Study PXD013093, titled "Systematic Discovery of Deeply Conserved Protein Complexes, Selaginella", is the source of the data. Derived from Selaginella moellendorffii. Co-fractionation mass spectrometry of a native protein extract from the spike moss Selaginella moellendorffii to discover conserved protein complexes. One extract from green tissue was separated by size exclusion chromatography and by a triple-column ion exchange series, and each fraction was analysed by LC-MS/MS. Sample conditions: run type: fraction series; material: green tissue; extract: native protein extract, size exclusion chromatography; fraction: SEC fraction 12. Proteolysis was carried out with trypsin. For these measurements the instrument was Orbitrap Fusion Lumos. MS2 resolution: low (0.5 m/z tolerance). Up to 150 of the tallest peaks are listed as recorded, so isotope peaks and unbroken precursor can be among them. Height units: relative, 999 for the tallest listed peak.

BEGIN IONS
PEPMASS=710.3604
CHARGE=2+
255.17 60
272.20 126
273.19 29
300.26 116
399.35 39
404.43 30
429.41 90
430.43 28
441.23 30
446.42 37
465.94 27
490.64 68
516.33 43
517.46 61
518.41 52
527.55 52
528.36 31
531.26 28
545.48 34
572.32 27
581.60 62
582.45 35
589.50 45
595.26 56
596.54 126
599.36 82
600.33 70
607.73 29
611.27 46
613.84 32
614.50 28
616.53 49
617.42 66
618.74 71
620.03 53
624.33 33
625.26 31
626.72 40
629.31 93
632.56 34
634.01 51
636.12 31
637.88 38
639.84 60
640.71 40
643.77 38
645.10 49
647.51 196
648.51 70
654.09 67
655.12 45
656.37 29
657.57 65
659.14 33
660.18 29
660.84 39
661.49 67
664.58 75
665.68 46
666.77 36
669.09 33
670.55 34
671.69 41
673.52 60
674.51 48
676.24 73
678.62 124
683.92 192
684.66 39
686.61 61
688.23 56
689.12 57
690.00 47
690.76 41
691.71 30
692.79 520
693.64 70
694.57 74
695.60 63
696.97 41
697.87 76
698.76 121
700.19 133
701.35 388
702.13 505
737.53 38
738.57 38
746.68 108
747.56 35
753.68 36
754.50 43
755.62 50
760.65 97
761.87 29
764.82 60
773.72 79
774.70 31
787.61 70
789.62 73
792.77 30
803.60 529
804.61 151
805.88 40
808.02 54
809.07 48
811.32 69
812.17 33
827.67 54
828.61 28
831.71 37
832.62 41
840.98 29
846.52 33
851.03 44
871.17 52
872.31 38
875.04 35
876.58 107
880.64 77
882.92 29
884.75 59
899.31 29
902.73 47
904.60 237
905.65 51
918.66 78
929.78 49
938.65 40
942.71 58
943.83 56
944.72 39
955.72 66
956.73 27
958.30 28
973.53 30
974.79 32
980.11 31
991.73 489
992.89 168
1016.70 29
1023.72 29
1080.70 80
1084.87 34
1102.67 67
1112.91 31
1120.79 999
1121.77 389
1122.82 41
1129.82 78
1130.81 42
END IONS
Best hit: WIESTGVENIGSK, 0.99
Mods: none
Chemical formula: C62H98N16O22
Bonds covered: 8 of 12
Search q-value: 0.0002
Measured neutral mass: 1418.706 Da
Order not shown by the fragments: W1-I2, E8-N9, G11-K13
Peak annotations:
| m/z | ion |
|---|---|
| 404.43 | y4 |
| 647.51 | y6 |
| 746.68 | y7 |
| 803.60 | y8 |
| 904.60 | y9 |
| 991.73 | y10 |
| 1120.79 | y11 |
| 300.26 | b2 |
| 429.41 | b3 |
| 516.33 | b4 |
| 617.42 | b5 |
| 1016.70 | b9 |
| 1129.82 | b10 |
| 1102.67 | y11-H2O |
| 599.36 | b5-H2O |
| 272.20 | a2 |
| 589.50 | a5 |
| 701.35 | parent-H2O++ |
| 430.43 | b3 isotope |
| 648.51 | y6 isotope |
| 747.56 | y7 isotope |
| 804.61 | y8 isotope |
| 905.65 | y9 isotope |
| 992.89 | y10 isotope |
| 1121.77 | y11 isotope |
| 1130.81 | b10 isotope |